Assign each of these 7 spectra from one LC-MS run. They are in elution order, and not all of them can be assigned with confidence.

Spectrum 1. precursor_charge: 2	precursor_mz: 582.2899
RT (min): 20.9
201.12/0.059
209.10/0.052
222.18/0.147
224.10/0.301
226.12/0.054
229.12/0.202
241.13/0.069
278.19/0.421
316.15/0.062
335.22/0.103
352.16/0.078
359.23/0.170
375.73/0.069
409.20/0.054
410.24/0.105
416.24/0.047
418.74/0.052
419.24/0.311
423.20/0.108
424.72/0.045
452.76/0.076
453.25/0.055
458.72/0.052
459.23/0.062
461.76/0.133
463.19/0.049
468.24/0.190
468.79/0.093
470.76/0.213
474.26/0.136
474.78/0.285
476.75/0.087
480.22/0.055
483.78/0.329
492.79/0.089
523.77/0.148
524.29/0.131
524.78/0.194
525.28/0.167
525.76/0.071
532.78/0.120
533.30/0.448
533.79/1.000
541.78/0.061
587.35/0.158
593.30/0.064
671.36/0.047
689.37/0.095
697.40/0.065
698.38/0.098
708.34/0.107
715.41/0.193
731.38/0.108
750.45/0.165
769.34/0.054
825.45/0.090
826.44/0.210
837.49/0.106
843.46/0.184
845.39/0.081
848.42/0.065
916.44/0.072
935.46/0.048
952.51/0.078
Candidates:
1. LDSPSR(+6)S(ph)PSK(+4) (weak, 45%)
2. LDSPS(ph)R(+6)SPSK(+4) (very weak, 15%)
The doubt is over which residue is modified.
Peak assignments, taking the likeliest candidate: 533.30 -> prec-H3PO4^2+, 419.24 -> y8-H3PO4^2+, 229.12 -> b2, 468.24 -> y8^2+, 750.45 -> y7-H3PO4, 731.38 -> b7-H3PO4, 837.49 -> y8-H3PO4, 335.22 -> y3, 476.75 -> y9-H3PO4^2+, 952.51 -> y9-H3PO4, 375.73 -> y7-H3PO4^2+, 848.42 -> y7, 459.23 -> y8-H2O^2+, 316.15 -> b3, 201.12 -> a2, 935.46 -> y8, 424.72 -> y7^2+

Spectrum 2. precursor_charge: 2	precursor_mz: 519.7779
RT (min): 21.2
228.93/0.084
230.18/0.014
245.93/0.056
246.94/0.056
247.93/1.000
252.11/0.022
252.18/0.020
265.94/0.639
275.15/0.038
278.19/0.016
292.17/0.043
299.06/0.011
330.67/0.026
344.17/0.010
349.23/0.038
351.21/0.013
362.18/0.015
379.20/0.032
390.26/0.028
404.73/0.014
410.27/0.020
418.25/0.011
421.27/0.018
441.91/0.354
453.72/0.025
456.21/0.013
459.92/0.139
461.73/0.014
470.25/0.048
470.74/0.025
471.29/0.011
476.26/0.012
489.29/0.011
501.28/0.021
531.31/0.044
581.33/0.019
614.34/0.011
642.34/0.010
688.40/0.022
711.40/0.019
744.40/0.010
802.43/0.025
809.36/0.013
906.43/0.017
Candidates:
1. K(+4)PPT(ph)PGPEK(+4) (weak, 60%)
Peak assignments: 531.31 -> y5, 453.72 -> y8^2+, 410.27 -> b4-H3PO4, 711.40 -> y7-H3PO4, 906.43 -> y8, 404.73 -> y8-H3PO4^2+, 230.18 -> b2, 614.34 -> y6-H3PO4

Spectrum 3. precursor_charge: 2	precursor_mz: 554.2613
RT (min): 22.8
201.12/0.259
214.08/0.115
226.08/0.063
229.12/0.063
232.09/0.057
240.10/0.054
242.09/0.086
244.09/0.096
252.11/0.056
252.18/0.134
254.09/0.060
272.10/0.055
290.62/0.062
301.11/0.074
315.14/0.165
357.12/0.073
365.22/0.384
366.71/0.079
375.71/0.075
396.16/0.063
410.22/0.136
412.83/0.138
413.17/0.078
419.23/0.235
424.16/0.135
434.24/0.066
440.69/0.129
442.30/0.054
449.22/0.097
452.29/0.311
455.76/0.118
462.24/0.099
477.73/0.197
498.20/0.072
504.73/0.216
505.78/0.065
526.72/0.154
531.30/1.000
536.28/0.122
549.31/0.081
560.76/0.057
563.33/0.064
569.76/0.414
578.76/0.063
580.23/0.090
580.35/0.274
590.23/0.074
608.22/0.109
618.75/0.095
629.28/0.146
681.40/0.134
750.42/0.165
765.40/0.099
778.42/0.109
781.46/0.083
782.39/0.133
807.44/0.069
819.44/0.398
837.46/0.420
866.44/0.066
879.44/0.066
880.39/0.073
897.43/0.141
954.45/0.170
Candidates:
1. ATSS(ph)TQSLAR(+6) (strong, 95%)
PTMs: phosphorylation on S4 and a heavy SILAC label on R10 | Bond coverage: 4 of 9
Peak assignments: 837.46 -> y8-H3PO4, 452.29 -> y4, 580.35 -> y5, 419.23 -> y8-H3PO4^2+, 750.42 -> y7-H3PO4, 681.40 -> y6, 252.18 -> y2, 375.71 -> y7-H3PO4^2+, 563.33 -> y5-NH3

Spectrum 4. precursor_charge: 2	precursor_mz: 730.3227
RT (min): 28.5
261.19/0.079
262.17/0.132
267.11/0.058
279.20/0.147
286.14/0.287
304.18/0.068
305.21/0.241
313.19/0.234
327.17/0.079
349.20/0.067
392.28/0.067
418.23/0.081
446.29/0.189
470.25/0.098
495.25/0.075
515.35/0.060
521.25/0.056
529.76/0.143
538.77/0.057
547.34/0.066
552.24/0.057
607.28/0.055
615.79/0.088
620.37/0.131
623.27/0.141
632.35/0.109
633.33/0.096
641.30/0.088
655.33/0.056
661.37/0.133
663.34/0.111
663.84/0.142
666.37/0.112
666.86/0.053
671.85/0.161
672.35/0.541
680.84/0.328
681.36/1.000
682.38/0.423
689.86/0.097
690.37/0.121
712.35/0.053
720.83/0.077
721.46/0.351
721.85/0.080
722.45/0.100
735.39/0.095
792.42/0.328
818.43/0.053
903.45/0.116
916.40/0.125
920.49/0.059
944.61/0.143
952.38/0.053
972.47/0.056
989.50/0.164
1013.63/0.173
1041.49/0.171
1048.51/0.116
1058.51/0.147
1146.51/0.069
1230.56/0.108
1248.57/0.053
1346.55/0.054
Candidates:
1. IGDSS(ph)QGDNNLQK(+4) (strong, 95%)
PTMs: phosphorylation on S5 and a SILAC label on K13 | Bond coverage: 8 of 12
Peak assignments: 792.42 -> y7, 286.14 -> b3, 989.50 -> y9-H3PO4, 279.20 -> y2, 262.17 -> y2-NH3, 620.37 -> y5, 903.45 -> y8-NH3, 735.39 -> y6, 261.19 -> y2-H2O, 495.25 -> y9-H3PO4^2+, 392.28 -> y3, 920.49 -> y8, 538.77 -> y10-H3PO4^2+, 1346.55 -> y12, 1248.57 -> y12-H3PO4

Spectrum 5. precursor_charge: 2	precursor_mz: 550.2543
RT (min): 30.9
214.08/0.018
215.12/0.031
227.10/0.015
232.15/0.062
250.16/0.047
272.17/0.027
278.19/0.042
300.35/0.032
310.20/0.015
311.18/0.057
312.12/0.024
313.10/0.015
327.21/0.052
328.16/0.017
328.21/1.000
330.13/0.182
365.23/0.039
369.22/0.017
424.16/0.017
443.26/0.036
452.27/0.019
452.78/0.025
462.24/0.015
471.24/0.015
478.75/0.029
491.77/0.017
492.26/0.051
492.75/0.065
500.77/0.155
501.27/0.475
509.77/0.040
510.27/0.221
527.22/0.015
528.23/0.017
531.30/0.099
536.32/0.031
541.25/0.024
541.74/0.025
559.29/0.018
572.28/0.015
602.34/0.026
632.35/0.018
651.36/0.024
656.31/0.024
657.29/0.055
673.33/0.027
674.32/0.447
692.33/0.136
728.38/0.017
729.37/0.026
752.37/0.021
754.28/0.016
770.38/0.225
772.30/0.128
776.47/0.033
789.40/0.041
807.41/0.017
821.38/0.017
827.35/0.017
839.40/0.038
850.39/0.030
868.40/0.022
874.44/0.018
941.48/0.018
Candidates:
1. R(+6)S(ph)PTEDFR(+6) (very strong, 99%)
PTMs: a heavy SILAC label on R1, phosphorylation on S2 and a heavy SILAC label on R8 | Bond coverage: 4 of 7
Peak assignments: 328.21 -> y2, 501.27 -> prec-H3PO4^2+, 674.32 -> b6-H3PO4, 770.38 -> y6, 330.13 -> b2, 772.30 -> b6, 232.15 -> b2-H3PO4, 311.18 -> y2-NH3, 839.40 -> y7-H3PO4, 673.33 -> y5, 541.74 -> prec-NH3^2+, 541.25 -> prec-H2O^2+, 656.31 -> y5-NH3, 312.12 -> b2-H2O, 752.37 -> y6-H2O, 559.29 -> b5-H3PO4, 328.16 -> y5-H2O^2+, 821.38 -> b7-H3PO4, 528.23 -> b4, 754.28 -> b6-H2O, 572.28 -> y4, 310.20 -> y2-H2O, 313.10 -> b2-NH3

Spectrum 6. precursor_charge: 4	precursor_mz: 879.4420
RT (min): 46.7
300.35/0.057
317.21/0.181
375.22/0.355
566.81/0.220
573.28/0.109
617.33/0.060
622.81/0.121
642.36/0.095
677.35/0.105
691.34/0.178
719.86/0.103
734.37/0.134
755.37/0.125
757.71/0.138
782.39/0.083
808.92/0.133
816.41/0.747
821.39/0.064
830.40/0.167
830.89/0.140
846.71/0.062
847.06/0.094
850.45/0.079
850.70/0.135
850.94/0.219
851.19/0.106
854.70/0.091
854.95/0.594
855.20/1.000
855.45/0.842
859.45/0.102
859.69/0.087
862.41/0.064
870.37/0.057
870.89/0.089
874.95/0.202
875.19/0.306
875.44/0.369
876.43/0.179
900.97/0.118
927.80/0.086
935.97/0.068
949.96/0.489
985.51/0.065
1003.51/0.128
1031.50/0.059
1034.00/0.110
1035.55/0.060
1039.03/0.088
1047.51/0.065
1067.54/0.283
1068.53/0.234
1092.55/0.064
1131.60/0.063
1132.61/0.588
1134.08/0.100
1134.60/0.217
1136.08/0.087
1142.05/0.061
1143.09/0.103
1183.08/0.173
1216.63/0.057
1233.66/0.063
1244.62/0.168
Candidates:
1. R(+6)R(+6)S(ph)LEPAENVHGAGGGAFPASQTPSK(+4)PASADGHR(+6) (strong, 90%)
PTMs: a heavy SILAC label on R1, a heavy SILAC label on R2, phosphorylation on S3, a SILAC label on K26 and a heavy SILAC label on R34 | Bond coverage: 15 of 33
Peak assignments: 855.20 -> prec-H3PO4^4+ 13C, 855.45 -> prec-H3PO4^4+ 13C2, 816.41 -> y8, 854.95 -> prec-H3PO4^4+, 1132.61 -> y11, 949.96 -> b18^2+, 875.44 -> prec-NH3^4+ 13C, 375.22 -> y3, 875.19 -> prec-NH3^4+, 1067.54 -> y23^2+, 1068.53 -> b21-H2O^2+, 566.81 -> y11^2+, 874.95 -> prec-H2O^4+, 317.21 -> internal PSK(+4), 876.43 -> b17^2+, 691.34 -> b11^2+, 1183.08 -> b23-H2O^2+, 1244.62 -> b10, 757.71 -> y24^3+, 734.37 -> b5, 808.92 -> y16^2+, 1003.51 -> y21^2+, 755.37 -> b13^2+, 622.81 -> b10^2+, 900.97 -> b18-H3PO4^2+, 1034.00 -> b20^2+, 573.28 -> b9^2+, 1143.09 -> b23-H3PO4^2+, 719.86 -> b12^2+, 642.36 -> b11-H3PO4^2+, 1039.03 -> y22^2+, 1136.08 -> y24^2+, 927.80 -> y29^3+, 1047.51 -> b31^3+, 1092.55 -> b22-H3PO4^2+, 1233.66 -> y12, 1035.55 -> y10, 617.33 -> y12^2+, 1031.50 -> b8, 1216.63 -> y12-NH3

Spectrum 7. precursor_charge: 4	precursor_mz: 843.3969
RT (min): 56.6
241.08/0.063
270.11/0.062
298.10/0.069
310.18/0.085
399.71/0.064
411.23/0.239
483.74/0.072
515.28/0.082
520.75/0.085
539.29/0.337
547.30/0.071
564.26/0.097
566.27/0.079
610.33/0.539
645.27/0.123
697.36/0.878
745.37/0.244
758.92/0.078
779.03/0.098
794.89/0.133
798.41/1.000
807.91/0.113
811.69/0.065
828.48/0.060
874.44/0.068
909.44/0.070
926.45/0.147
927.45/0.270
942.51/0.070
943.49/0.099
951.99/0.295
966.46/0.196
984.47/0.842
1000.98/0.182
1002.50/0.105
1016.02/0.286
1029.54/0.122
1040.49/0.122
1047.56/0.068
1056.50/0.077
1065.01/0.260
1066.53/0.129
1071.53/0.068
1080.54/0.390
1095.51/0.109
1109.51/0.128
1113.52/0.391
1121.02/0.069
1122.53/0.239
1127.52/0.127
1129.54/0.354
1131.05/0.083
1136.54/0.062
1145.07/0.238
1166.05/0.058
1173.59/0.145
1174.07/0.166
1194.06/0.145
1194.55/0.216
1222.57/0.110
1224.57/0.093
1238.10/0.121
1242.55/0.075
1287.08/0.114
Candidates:
1. SDS(ph)IR(+6)PALNSPVER(+6)PSSDQEEGETSAQTER(+6) (strong, 90%)
2. S(ph)DSIR(+6)PALNSPVER(+6)PSSDQEEGETSAQTER(+6) (very weak, 10%)
The doubt is over which residue is modified.
PTMs: phosphorylation on S3, a heavy SILAC label on R5, a heavy SILAC label on R14 and a heavy SILAC label on R30 | Bond coverage: 17 of 29
Peak assignments, taking the likeliest candidate: 798.41 -> y7, 697.36 -> y6, 984.47 -> y9, 610.33 -> y5, 1113.52 -> y10, 1080.54 -> b20-H3PO4^2+, 1129.54 -> b20^2+, 539.29 -> y4, 951.99 -> b18-H3PO4^2+, 1016.02 -> b19-H3PO4^2+, 927.45 -> y8, 1065.01 -> b19^2+, 411.23 -> y3, 1122.53 -> y20^2+, 1145.07 -> b21-H3PO4^2+, 966.46 -> y9-H2O, 1000.98 -> b18^2+, 926.45 -> b8, 1194.06 -> b21^2+, 1109.51 -> b10-H2O, 1127.52 -> b10, 645.27 -> b5, 1029.54 -> b10-H3PO4, 1040.49 -> b9, 1238.10 -> b23-H3PO4^2+, 1287.08 -> b23^2+, 807.91 -> b14^2+, 1222.57 -> b22^2+, 1095.51 -> y10-H2O, 564.26 -> b10^2+, 1224.57 -> b11, 520.75 -> b9^2+, 310.18 -> y2, 515.28 -> b10-H3PO4^2+, 758.92 -> b14-H3PO4^2+, 1056.50 -> b19-NH3^2+, 1242.55 -> y11, 483.74 -> y9-H2O^2+, 547.30 -> b5-H3PO4, 942.51 -> b9-H3PO4, 909.44 -> y25^3+, 1121.02 -> b20-NH3^2+, 399.71 -> y7^2+, 828.48 -> b8-H3PO4, 1166.05 -> y21^2+

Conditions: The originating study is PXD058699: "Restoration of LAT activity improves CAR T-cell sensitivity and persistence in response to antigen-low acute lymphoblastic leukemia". Sampled organism(s): Homo sapiens. The study asks why CD22BBz CAR T-cells respond poorly to antigen-low leukemia, using SILAC phosphoproteomics. CD22BBz CAR Jurkat cells were co-incubated for 15 minutes with NALM6 cells expressing wild-type or low CD22. Heavy and light CAR-Jurkat cells were mixed per replicate, with label-flip in two of four replicates. Recorded for this sample: strain: Jurkat (CD22BBz CAR clone) co-incubated with NALM6; material: cells; time: 15 min co-incubation; extract: phosphopeptides (TiO2 and Fe-NTA enrichment); fraction: high pH fraction 11. The peptides result from digestion with trypsin. Instrument: Q Exactive HF-X (fragmentation by HCD).